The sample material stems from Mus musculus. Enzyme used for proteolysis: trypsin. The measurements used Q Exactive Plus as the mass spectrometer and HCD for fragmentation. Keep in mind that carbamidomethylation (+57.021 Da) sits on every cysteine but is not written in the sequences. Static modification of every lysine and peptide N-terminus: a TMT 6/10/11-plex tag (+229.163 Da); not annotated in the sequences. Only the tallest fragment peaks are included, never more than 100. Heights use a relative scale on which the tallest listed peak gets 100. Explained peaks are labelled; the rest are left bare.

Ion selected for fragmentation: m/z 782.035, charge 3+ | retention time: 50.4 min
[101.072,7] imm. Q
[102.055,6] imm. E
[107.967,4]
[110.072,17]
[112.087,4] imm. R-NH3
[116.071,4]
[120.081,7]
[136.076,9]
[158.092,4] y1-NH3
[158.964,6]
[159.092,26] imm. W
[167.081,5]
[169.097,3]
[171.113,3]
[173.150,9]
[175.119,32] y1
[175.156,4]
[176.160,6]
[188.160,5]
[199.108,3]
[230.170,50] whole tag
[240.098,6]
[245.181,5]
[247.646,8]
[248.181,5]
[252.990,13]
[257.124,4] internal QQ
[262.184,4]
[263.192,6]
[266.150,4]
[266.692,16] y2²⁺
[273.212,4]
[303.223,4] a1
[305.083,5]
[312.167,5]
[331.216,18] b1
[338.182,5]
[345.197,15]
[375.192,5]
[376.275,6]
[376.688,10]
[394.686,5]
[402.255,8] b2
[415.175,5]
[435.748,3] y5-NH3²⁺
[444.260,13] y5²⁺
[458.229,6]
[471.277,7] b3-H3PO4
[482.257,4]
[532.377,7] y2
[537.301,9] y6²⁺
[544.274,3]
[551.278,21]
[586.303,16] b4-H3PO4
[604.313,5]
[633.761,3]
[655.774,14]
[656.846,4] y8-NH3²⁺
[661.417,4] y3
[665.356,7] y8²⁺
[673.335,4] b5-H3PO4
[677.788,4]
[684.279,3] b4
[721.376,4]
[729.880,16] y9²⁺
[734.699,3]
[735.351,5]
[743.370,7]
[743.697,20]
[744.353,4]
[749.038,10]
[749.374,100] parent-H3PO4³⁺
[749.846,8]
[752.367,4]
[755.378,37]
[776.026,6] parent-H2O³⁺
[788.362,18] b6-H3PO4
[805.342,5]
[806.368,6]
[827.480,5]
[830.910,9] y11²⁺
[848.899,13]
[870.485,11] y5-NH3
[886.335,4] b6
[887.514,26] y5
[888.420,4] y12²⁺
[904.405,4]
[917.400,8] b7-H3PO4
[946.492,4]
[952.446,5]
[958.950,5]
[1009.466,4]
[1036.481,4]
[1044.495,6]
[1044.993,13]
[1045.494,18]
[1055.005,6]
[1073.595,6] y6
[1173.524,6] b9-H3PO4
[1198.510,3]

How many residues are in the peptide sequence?
Number of residues: 15.

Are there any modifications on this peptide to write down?
Yes, it bears phosphorylation on S3.

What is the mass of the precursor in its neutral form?
In daltons, 2343.083, from (m/z − 1.00728) × 3.

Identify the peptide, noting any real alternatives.
TAS(ph)DSDEQQWPEEKR
Chance of being right: 95%

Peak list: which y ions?
y1, y2, y3, y5, y6, y8, y9, y11 and y12.

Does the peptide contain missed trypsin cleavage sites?
Uncut after K14; total 1.

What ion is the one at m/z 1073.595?
m/z 1073.595: y6, the last 6 residues (WPEEKR), charge 1+.